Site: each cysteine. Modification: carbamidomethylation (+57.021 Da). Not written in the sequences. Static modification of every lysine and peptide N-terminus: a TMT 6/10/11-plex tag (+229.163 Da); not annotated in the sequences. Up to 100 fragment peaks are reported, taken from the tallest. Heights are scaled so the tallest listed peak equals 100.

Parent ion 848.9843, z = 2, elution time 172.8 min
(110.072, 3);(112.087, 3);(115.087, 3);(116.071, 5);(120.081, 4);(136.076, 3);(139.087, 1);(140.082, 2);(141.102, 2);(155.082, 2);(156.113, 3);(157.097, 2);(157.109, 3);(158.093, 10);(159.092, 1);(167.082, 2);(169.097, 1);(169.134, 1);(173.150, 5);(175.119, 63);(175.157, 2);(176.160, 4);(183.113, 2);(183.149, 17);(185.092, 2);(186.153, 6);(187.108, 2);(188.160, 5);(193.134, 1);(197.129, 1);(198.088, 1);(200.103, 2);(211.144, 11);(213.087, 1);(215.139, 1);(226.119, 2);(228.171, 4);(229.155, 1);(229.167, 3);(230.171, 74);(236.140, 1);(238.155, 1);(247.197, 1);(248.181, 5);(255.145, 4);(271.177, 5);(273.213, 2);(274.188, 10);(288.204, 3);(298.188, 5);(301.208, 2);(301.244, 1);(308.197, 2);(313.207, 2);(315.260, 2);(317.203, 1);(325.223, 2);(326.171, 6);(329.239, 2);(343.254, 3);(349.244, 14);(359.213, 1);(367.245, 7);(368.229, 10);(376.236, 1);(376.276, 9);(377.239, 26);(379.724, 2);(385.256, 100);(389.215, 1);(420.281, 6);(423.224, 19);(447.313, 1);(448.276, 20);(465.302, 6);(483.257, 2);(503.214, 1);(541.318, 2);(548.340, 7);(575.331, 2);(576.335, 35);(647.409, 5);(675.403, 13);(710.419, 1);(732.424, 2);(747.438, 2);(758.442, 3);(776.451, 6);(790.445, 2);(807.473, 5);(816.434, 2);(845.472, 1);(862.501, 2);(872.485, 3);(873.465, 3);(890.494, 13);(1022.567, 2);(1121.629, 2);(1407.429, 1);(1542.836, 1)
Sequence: FAQVTNPPIDPLR
ID confidence: 50%
Runners-up: FAQVTNPPIDPIR, 50%
Leucine and isoleucine cannot be told apart here.
Peak labels (first sequence): 112.087 (immonium R-NH3), 120.081 (immonium F), 157.109 (y_1-H2O), 158.093 (y_1-NH3), 175.119 (y_1), 183.149 (int. PI-CO), 185.092 (int. DP-CO), 200.103 (int. AQ), 211.144 (int. PI), 213.087 (int. DP), 230.171 (intact tag), 271.177 (y_2-NH3), 288.204 (y_2), 308.197 (int. PPI), 326.171 (int. PID), 349.244 (a_1), 367.245 (y_3-H2O), 368.229 (y_3-NH3), 377.239 (b_1), 385.256 (y_3), 420.281 (a_2), 423.224 (int. PPID), 448.276 (b_2), 483.257 (y_4-NH3), 548.340 (a_3), 576.335 (b_3), 647.409 (a_4), 675.403 (b_4), 710.419 (y_6), 758.442 (b_5-H2O), 776.451 (b_5), 790.445 (y_7-NH3), 807.473 (y_7), 862.501 (a_6), 872.485 (b_6-H2O), 873.465 (b_6-NH3), 890.494 (b_6), 1022.567 (y_9), 1121.629 (y_10)

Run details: Digest: trypsin. The mass spectrometer used was Q Exactive HF, with HCD as the fragmentation method.